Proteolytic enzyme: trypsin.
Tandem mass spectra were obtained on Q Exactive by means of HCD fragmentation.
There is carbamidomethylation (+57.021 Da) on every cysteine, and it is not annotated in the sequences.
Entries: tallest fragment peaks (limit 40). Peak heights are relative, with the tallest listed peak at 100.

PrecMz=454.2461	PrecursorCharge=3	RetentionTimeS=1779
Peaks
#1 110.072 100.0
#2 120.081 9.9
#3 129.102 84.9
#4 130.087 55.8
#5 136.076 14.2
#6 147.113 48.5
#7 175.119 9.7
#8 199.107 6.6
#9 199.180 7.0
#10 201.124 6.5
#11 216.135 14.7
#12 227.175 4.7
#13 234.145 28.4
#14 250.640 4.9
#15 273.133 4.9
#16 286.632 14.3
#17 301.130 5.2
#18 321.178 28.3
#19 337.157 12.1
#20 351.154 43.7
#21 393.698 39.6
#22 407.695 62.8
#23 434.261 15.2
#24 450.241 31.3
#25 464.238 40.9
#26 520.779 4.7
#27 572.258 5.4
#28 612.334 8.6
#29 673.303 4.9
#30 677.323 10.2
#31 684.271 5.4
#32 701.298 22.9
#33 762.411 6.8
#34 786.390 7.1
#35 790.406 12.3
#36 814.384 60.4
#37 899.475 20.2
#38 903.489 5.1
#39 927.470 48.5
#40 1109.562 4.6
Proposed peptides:
  HYRDELIISSK	0.99
Calculated monoisotopic mass: 1359.7147 Da; Mass error: +1.3 ppm; Backbone bonds with an ion: 9 of 10; Measured neutral mass: 1359.716 Da; Order not fixed by the main ion series: R3-D4
Ion assignments:
* 147.113 = y1
* 234.145 = y2
* 321.178 = y3
* 434.261 = y4
* 612.334 = y10++
* 301.130 = b2
* 572.258 = b4
* 286.632 = b4++
* 701.298 = b5
* 351.154 = b5++
* 814.384 = b6
* 407.695 = b6++
* 927.470 = b7
* 464.238 = b7++
* 520.779 = b8++
* 129.102 = y1-H2O
* 130.087 = y1-NH3
* 216.135 = y2-H2O
* 684.271 = b5-NH3
* 273.133 = a2
* 673.303 = a5
* 786.390 = a6
* 899.475 = a7
* 199.180 = int. LI-CO
* 201.124 = int. IS
* 227.175 = int. LI
* 110.072 = imm(H)
* 136.076 = imm(Y)